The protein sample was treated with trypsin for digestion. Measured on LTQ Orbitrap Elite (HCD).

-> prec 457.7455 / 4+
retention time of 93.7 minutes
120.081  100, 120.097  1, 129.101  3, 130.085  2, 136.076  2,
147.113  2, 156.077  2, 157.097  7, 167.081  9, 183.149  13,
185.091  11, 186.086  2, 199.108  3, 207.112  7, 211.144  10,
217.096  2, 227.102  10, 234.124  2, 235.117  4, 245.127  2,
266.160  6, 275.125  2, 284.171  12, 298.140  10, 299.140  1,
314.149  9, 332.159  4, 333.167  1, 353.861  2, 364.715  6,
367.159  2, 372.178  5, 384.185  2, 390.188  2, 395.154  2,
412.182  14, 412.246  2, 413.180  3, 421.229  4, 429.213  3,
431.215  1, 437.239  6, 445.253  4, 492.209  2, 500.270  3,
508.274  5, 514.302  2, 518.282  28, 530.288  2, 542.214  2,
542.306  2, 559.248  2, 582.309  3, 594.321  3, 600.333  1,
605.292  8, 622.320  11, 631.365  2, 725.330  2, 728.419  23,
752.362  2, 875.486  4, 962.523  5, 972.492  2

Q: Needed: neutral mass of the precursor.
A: Multiplying (m/z − 1.00728) by 4 gives a neutral mass of 1826.953 Da.

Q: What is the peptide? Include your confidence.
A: PLPEANFPSFPLPHHK - 99%

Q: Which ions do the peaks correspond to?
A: 120.081: imm F, 129.101: y1-H2O+, 130.085: y1-NH3+, 147.113: y1+, 157.097: internal PS-CO, 167.081: internal PS-H2O, 183.149: a2+, 185.091: internal PS, 186.086: internal AN, 199.108: internal PE-CO, 211.144: b2+, 227.102: internal PE, 235.117: internal PH, 245.127: internal FP, 266.160: y2-H2O+, 275.125: internal HH, 284.171: y2+, 298.140: internal PEA, 314.149: internal FPS-H2O, 332.159: internal FPS, 353.861: y9+++, 364.715: y6++, 372.178: internal PHH, 412.182: internal PEAN, 421.229: y3+, 429.213: internal PSFP, 437.239: b4+, 445.253: internal PLPH, 500.270: y4-H2O+, 508.274: b5+, 518.282: y4+, 530.288: y9++, 559.248: internal PEANF, 582.309: internal PLPHH, 594.321: a6+, 605.292: b6-NH3+, 622.320: b6+, 631.365: y5+, 728.419: y6+, 752.362: b7-NH3+, 875.486: y7+, 962.523: y8+

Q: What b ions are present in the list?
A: b2, b4, b5 and b6.

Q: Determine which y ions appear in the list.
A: y1, y2, y3, y4, y5, y6, y7, y8 and y9.